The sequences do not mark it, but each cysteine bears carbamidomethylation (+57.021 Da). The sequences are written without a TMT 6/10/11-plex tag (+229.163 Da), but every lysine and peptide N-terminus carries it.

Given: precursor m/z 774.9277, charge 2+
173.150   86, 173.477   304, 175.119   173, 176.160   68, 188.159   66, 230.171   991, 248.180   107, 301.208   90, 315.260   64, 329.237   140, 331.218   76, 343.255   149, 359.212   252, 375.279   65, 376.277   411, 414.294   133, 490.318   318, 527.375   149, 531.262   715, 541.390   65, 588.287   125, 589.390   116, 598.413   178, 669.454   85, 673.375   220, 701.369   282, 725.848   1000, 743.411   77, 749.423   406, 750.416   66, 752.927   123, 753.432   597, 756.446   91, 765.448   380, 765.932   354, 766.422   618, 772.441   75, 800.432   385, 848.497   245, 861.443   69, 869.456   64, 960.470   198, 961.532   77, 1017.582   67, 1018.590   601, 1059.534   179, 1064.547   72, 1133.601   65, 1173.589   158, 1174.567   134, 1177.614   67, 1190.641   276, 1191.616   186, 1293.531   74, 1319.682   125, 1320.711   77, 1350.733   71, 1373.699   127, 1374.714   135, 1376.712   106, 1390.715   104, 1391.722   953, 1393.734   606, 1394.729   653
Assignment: EGDGLVCVNK (0.99)
PTMs: only the fixed ones; Calculated mass: 1547.8383 Da; Error: +1.6 ppm; Matched intensity: 47%; Cleavages seen: 9 of 9; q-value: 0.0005; Protein: Fungal lipase-type domain-containing protein (CHLRE_11g480250v5, A0A2K3D8M6); Observed mass: 1547.841 Da; Order not fixed by the main ion series: none
Fragment ions:
whole tag	230.171
a1+	331.218
b1+	359.212
y1+	376.277
y2+	490.318
b3+	531.262
b4+	588.287
y3+	589.390
a5+	673.375
b5+	701.369
y4+	749.423
precursor-H2O++	765.932
precursor-NH3++	766.422
a6+	772.441
b6+	800.432
y5+	848.497
b7+	960.470
y7+	1018.590
b8+	1059.534
y8+	1133.601
b9+	1173.589
y9+	1190.641

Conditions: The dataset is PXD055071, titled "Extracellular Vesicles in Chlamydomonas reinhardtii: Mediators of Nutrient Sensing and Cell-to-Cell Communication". Origin (species): Chlamydomonas reinhardtii. Sample conditions: material: extracellular vesicles from culture medium. The digesting enzyme was trypsin. Setup: Orbitrap Fusion, HCD.